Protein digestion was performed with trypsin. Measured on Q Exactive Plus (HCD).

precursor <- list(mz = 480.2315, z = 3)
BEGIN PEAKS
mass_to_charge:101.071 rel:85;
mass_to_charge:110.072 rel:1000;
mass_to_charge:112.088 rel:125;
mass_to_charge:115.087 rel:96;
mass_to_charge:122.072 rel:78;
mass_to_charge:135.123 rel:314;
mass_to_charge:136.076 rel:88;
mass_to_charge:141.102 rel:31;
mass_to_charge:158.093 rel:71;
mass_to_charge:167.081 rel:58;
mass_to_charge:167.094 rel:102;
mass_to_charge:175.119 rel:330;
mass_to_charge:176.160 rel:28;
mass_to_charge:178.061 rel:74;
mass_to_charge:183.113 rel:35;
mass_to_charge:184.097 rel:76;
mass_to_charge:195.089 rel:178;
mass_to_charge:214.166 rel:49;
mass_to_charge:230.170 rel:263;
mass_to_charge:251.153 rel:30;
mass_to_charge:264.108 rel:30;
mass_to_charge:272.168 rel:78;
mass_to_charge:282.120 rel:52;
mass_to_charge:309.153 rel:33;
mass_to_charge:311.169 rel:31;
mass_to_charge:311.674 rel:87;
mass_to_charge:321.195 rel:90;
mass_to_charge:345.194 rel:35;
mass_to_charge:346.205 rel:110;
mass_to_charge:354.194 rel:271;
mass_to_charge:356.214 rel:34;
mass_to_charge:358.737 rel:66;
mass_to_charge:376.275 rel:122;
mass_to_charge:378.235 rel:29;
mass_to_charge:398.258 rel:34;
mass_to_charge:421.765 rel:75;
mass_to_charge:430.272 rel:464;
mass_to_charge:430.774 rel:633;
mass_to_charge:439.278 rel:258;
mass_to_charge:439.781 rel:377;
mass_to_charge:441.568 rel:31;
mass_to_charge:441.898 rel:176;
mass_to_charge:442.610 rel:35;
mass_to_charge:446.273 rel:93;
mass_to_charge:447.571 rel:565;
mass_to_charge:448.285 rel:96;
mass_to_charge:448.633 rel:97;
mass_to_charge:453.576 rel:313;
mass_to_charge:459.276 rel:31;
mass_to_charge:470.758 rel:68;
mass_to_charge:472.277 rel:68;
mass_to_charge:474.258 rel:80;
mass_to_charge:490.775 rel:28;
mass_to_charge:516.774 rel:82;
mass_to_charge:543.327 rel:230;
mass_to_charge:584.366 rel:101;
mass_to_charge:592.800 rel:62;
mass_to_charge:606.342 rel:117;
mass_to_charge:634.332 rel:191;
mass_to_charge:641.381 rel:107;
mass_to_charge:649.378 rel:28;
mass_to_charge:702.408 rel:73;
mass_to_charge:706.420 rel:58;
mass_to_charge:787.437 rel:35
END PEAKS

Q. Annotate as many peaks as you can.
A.
ion	m/z
immonium Q	101.071
immonium H	110.072
immonium R-NH3	112.088
y1-NH3	158.093
y1	175.119
tag ion	230.170
b2²⁺	251.153
y5-NH3²⁺	309.153
b3-NH3²⁺	311.169
b1	345.194
b4-H3PO4²⁺	354.194
precursor-H3PO4³⁺	447.571
y5	634.332

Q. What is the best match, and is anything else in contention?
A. (+229.16)-DRHS(+79.97)PFSQR [0.90]

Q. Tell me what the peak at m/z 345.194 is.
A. That's b1 at m/z 345.194, in other words the first residue (D), charge 1+.

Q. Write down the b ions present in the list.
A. b1 and b2.